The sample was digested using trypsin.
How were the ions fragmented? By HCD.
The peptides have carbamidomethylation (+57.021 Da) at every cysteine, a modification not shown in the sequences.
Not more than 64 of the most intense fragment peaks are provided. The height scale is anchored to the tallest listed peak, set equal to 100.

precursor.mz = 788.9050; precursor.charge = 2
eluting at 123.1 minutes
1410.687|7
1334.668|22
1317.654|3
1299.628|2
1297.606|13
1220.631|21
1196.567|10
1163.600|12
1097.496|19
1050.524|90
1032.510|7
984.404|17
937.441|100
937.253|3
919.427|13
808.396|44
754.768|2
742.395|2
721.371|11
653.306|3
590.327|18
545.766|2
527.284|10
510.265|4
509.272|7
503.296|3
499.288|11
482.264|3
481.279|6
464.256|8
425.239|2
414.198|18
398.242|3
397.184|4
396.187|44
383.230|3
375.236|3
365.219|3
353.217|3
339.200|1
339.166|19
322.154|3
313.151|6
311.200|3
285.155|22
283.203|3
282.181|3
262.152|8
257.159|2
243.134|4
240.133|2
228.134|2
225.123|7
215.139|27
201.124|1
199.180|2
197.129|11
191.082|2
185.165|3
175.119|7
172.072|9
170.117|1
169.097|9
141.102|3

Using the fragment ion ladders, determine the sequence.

The precursor has m/z 788.9050 and charge 2+, which gives a neutral mass of 1575.795 Da.

In the y series, reading runs from the C-terminus and begins at water plus a proton (19.018):
y1 175.119: +156.101 = R
y2 262.152: +87.033 = S
y3 375.236: +113.084 = L/I
y4 503.296: +128.060 = Q
y5 590.327: +87.031 = S
y6 721.371: +131.044 = M
y7 808.396: +87.025 = S
y8 937.441: +129.045 = E
y9 1050.524: +113.083 = L/I
y10 1163.600: +113.076 = L/I
y11 1220.631: +57.031 = G
y12 1334.668: +114.037 = N
From the last y ion to the intact peptide (MH+): 242.13 = possibly E + L/I, or K + N

b ladder (N-terminus first), start = proton (1.007):
b2 243.134: +242.127 = possibly E + L/I, or K + N
b4 414.198: +171.064 = possibly G + N
b5 527.284: +113.086 = L/I

What the steps support is (242.127 Da)NGLLESMSQLSR; they leave the rest open. I and L are not distinguished.

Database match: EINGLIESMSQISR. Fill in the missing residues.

242.127 = EI (calculated 242.127)
Whole peptide: calculated 1575.793 Da, measured 1575.795.

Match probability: 99%
Identified fragments:
172.072  internal-NG
175.119  y(1)
201.124  internal-IS
215.139  a(2)
225.123  b(2)-H2O
228.134  internal-IN
243.134  b(2)
262.152  y(2)
285.155  internal-ING
339.166  b(3)-H2O
375.236  y(3)
396.187  b(4)-H2O
398.242  internal-INGL
414.198  b(4)
499.288  a(5)
503.296  y(4)
509.272  b(5)-H2O
527.284  b(5)
590.327  y(5)
721.371  y(6)
808.396  y(7)
919.427  y(8)-H2O
937.441  y(8)
1032.510  y(9)-H2O
1050.524  y(9)
1163.600  y(10)
1220.631  y(11)
1317.654  y(12)-NH3
1334.668  y(12)